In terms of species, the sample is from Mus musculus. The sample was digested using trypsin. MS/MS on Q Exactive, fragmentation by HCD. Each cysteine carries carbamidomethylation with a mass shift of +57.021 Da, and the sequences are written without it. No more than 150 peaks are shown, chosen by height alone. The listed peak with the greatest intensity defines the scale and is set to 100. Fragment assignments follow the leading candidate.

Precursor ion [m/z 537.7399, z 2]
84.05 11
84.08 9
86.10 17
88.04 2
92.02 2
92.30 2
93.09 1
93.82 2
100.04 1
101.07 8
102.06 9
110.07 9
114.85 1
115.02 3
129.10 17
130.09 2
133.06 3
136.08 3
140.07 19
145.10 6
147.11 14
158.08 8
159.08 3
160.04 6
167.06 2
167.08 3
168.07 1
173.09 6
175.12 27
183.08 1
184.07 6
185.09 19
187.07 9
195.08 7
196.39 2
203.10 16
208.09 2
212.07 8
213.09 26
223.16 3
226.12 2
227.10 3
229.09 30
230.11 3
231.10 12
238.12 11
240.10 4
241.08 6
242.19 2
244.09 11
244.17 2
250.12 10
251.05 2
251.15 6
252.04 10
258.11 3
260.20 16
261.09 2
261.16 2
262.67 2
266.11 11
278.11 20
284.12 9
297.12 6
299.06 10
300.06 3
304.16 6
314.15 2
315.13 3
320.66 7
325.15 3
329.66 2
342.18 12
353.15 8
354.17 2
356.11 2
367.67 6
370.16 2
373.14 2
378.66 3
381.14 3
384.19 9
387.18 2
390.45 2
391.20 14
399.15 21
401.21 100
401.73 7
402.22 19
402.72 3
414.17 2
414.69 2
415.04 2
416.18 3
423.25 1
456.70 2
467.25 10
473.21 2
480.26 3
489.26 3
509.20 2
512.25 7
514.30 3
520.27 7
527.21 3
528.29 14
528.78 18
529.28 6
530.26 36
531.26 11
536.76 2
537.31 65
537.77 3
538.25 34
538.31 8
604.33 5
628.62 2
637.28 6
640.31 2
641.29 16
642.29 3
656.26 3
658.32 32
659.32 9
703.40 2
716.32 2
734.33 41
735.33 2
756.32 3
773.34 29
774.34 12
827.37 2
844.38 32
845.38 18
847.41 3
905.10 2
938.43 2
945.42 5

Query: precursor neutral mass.
Neutral mass = 2 × (m/z − 1.00728) = 1073.465 Da.

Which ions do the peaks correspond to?
y1 +R at 175.12, y2 +E at 304.16, y3 +P at 401.21, y4 +E at 530.26, y5 +Q at 658.32, y5²⁺ at 329.66, y6 +D at 773.34, y6²⁺ at 387.18, y7 +A at 844.38, y8 +T at 945.42, y8²⁺ at 473.21, b2 +ET at 231.10, y3-NH3 at 384.19, y4-H2O at 512.25, y5-NH3 at 641.29, y5-H2O²⁺ at 320.66, y6-NH3 at 756.32, y6-NH3²⁺ at 378.66, b2-H2O at 213.09, b3-H2O at 284.12, b4-H2O at 399.15, b5-H2O at 527.21, b6-H2O at 656.26, a1 at 102.06, a2 at 203.10, internal TA-CO at 145.10, internal AD-CO at 159.08, internal TA at 173.09, internal AD at 187.07, internal EP at 227.10, internal QE-CO at 230.11, internal QE-H2O at 240.10, internal DQ at 244.09, internal QE at 258.11, internal ADQ at 315.13, internal TADQ at 416.18, imm(E-H2O) at 84.05, imm(D) at 88.04, imm(Q) at 101.07, y3 isotope at 402.22, y4 isotope at 531.26, y5-NH3 isotope at 642.29, y5 isotope at 659.32, y6 isotope at 774.34, y7 isotope at 845.38

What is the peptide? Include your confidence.
- ETADQEPER | 99%
Probable co-eluting peptide: NNLPSNDSSK, 2+, precursor 538.26. Ions: y1 at 147.11, b2 at 229.09, b3 at 342.18, y6 at 637.28, y7 at 734.33, y8 at 847.41